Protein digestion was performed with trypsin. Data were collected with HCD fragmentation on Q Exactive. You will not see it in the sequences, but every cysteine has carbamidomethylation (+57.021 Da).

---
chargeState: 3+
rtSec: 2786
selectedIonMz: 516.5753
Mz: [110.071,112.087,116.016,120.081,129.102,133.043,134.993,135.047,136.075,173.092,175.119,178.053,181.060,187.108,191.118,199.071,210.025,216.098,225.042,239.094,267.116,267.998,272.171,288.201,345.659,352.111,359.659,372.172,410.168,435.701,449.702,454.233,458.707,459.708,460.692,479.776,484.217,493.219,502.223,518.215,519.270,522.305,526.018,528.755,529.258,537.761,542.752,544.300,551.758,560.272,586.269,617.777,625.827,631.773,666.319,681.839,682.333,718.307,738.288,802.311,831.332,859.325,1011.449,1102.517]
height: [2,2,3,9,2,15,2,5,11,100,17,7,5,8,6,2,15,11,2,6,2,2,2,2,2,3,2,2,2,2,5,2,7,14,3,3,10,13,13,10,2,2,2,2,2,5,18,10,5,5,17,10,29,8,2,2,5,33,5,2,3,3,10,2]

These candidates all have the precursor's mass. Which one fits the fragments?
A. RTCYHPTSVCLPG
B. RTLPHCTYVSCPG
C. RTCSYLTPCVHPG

A, sequence RTCYHPTSVCLPG. Looking at matched b and y ions, we get 8 for A, 1 for B and 1 for C.

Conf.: confident, 99%
Peak assignments:
110.071: imm. H
112.087: imm. R-NH3
133.043: imm. C(cam)
136.075: imm. Y
173.092: y2
187.108: SV internal
359.659: b5++
449.702: b7-H2O++
458.707: b7++
493.219: b8-H2O++
502.223: b8++
542.752: b9-H2O++
551.758: b9++
631.773: b10++
718.307: b5
1102.517: b9